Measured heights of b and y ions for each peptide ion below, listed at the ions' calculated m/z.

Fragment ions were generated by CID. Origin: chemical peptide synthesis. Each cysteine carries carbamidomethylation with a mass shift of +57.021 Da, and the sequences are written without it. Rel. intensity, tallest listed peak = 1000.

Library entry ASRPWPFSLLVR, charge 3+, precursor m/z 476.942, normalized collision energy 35
158.092 42 <b3(2+)>; 159.076 35 <b2>; 175.119 178 <y1>; 194.139 23 <y3(2+)>
250.681 116 <y4(2+)>; 274.187 216 <y2>; 294.197 105 <y5(2+)>; 299.658 77 <b5(2+)>
315.178 44 <b3>; 348.185 517 <b6(2+)>; 367.732 36 <y6(2+)>; 387.271 769 <y3>
412.230 256 <b4>; 416.258 328 <y7(2+)>; 421.719 764 <b7(2+)>; 465.235 673 <b8(2+)>
500.355 312 <y4>; 509.298 31 <y8(2+)>; 521.777 431 <b9(2+)>; 557.824 104 <y9(2+)>
578.319 320 <b10(2+)>; 587.388 1000 <y5>; 598.310 372 <b5>; 679.391 57 <y11(2+)>
695.362 14 <b6>; 734.456 196 <y6>; 831.509 26 <y7>; 842.431 68 <b7>
929.463 25 <b8>; 1042.547 5 <b9>; 1114.641 3 <y9>

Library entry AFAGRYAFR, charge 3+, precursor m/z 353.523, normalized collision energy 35
175.119 10 <y1>; 197.116 2 <y3(2+)>; 219.113 310 <b2>; 252.140 3 <b5(2+)>
278.648 1 <y4(2+)>; 290.150 33 <b3>; 322.187 10 <y2>; 333.672 8 <b6(2+)>
347.171 2 <b4>; 356.698 1 <y5(2+)>; 369.190 12 <b7(2+)>; 393.224 5 <y3>
420.727 1000 <y7(2+)>; 442.724 1 <b8(2+)>; 494.262 247 <y8(2+)>; 503.272 19 <b5>
556.288 3 <y4>; 666.336 1 <b6>; 712.389 1 <y5>; 737.373 1 <b7>

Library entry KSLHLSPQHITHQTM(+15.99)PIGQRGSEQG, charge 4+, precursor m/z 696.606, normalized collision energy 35
204.098 10 <y2>; 216.134 3 <b2>; 222.803 4 <b6(3+)>; 255.154 2 <b7(3+)>
290.184 4 <b5(2+)>; 297.840 8 <b8(3+)>; 317.151 3 <y6(2+)>; 329.218 8 <b3>
333.140 12 <y3>; 343.526 2 <b9(3+)>; 381.180 5 <y7(2+)>; 381.221 5 <b10(3+)>
382.227 7 <b7(2+)>; 409.691 14 <y8(2+)>; 420.173 5 <y4>; 446.256 29 <b8(2+)>
460.590 12 <b12(3+)>; 466.233 27 <y9(2+)>; 466.277 27 <b4>; 477.194 50 <y5>
503.276 27 <b13(3+)>; 514.576 22 <y14(3+)>; 536.958 176 <b14(3+)>; 548.258 22 <y15(3+)>
571.327 60 <b10(2+)>; 579.361 25 <b5>; 585.953 633 <y16(3+)>; 585.970 633 <b15(3+)>
588.277 65 <y11(2+)>; 618.321 114 <b16(3+)>; 631.639 33 <y17(3+)>; 633.295 46 <y6>
638.801 49 <y12(2+)>; 656.016 276 <b17(3+)>; 666.393 121 <b6>; 675.023 125 <b18(3+)>
690.381 10 <b12(2+)>; 706.676 6 <y19(3+)>; 717.709 29 <b19(3+)>; 735.687 31 <y20(3+)>
754.410 77 <b13(2+)>; 761.354 47 <y7>; 763.446 16 <b7>; 769.743 87 <b20(3+)>
771.360 25 <y14(2+)>; 773.382 34 <y21(3+)>; 788.750 21 <b21(3+)>; 804.934 136 <b14(2+)>
818.375 602 <y8>; 819.068 240 <y22(3+)>; 821.884 52 <y15(2+)>; 860.775 1000 <b23(3+)>
878.426 744 <y16(2+)>; 878.452 744 <b15(2+)>; 891.505 36 <b8>; 903.461 51 <b24(3+)>
926.978 18 <b16(2+)>; 931.459 38 <y9>; 983.520 37 <b17(2+)>; 1028.512 246 <y10>
1028.564 246 <b9>; 1059.511 16 <y19(2+)>; 1141.648 6 <b10>; 1159.569 10 <y21(2+)>
1175.547 14 <y11>; 1182.621 2 <b21(2+)>; 1226.137 4 <b22(2+)>; 1242.695 3 <b11>
1276.595 2 <y12>; 1290.659 1 <b23(2+)>; 1328.156 1 <y24(2+)>; 1379.754 1 <b12>
1404.654 1 <y13>

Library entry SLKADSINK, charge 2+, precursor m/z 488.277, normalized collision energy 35
147.113 40 <y1>; 201.123 36 <b2>; 231.140 2 <y4(2+)>; 258.145 5 <b5(2+)>
261.156 81 <y2>; 301.661 5 <b6(2+)>; 329.218 19 <b3>; 358.203 16 <b7(2+)>
374.240 44 <y3>; 388.219 625 <y7(2+)>; 400.255 59 <b4>; 461.272 174 <y4>
515.282 1000 <b5>; 576.299 153 <y5>; 602.314 17 <b6>; 647.336 337 <y6>
715.398 46 <b7>; 775.431 233 <y7>; 829.441 72 <b8>; 888.515 2 <y8>

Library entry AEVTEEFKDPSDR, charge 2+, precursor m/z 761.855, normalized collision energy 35
290.146 8 <y2>; 300.155 13 <b3>; 359.180 3 <y6(2+)>; 377.178 6 <y3>
401.203 9 <b4>; 432.714 4 <y7(2+)>; 474.231 1000 <y4>; 497.235 6 <y8(2+)>
525.243 2 <b9(2+)>; 530.246 15 <b5>; 561.757 15 <y9(2+)>; 589.258 128 <y5>
612.281 91 <y10(2+)>; 617.285 3 <b11(2+)>; 659.288 34 <b6>; 661.815 159 <y11(2+)>
717.353 89 <y6>; 726.336 19 <y12(2+)>; 806.357 47 <b7>; 864.421 132 <y7>
934.452 29 <b8>; 993.464 98 <y8>; 1049.479 844 <b9>; 1122.506 43 <y9>
1146.531 2 <b10>; 1223.554 44 <y10>; 1233.563 18 <b11>; 1322.622 9 <y11>
1348.590 55 <b12>; 1451.665 1 <y12>